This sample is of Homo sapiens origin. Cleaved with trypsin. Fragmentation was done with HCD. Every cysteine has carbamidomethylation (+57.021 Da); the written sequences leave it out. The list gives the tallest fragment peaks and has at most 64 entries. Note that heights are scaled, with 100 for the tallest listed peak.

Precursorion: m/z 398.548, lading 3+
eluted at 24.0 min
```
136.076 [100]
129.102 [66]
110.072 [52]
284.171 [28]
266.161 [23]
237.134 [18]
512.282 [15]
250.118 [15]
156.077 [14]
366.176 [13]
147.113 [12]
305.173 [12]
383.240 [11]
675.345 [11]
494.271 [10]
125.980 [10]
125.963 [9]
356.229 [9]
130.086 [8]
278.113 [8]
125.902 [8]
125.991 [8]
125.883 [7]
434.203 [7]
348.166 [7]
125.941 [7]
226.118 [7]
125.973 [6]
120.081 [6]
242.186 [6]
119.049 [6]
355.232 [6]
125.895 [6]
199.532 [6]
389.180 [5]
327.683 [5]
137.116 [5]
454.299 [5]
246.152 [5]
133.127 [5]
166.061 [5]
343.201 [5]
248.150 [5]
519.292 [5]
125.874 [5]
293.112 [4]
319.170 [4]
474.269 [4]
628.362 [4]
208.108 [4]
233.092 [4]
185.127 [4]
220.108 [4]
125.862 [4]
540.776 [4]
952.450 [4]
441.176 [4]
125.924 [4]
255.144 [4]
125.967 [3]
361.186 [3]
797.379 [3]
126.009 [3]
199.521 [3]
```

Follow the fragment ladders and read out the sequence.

At charge 3+, a precursor m/z of 398.548 gives a neutral mass of 1192.622 Da.

Stepping through the y ions from the C-terminus, beginning from water plus a proton (19.018):
y1 147.113: +128.095 = K
y2 284.171: +137.058 = H
y3 383.240: +99.069 = V
y4 512.282: +129.042 = E
y5 675.345: +163.063 = Y
y7 952.450: +277.105 = a gap that fits N + Y (order open)
Last y -> MH+ (whole peptide): 241.18 = a gap that fits K + L/I (order open)

From the N-terminus, the b series, with one proton (1.007) as its origin:
b2 242.186: +241.179 = a gap that fits K + L/I (order open)
b3 356.229: +114.043 = N
b4 519.292: +163.063 = Y

Together the steps give [241.179 Da]NYYEVHK, with each open stretch written as its mass.

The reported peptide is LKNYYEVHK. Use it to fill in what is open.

Gap 241.179 -> LK (241.179)
The whole peptide comes to 1192.624 Da, against 1192.622 measured.

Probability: 99%
Annotated peaks:
110.07: immonium H
129.10: y1-H2O
130.09: y1-NH3
136.08: immonium Y
147.11: y1
237.13: int. VH
242.19: b2
250.12: int. NY-CO
266.16: y2-H2O
278.11: int. NY
284.17: y2
293.11: int. YE
348.17: int. EVH-H2O
356.23: b3
366.18: int. EVH
383.24: y3
441.18: int. NYY
494.27: y4-H2O
512.28: y4
519.29: b4
540.78: y8^2
675.35: y5
952.45: y7